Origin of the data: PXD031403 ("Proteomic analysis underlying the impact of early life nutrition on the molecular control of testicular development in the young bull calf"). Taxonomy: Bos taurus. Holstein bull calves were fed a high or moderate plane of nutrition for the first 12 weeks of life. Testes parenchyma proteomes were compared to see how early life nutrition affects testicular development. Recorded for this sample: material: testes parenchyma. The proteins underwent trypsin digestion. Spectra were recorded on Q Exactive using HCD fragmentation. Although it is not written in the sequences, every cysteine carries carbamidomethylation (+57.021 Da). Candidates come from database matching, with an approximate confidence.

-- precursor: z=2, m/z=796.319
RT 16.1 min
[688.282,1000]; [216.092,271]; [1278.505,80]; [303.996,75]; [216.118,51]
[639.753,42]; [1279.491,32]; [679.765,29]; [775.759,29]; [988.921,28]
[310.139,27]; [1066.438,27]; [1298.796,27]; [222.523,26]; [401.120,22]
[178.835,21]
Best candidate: TDPPDGQQDSECSR [0.60]; else other [0.40]
Peak labels:
1066.438,y9
1278.505,y11 +PD
639.753,y11^2+
688.282,y12^2+ +P
679.765,y12-17^2+
310.139,internal DPP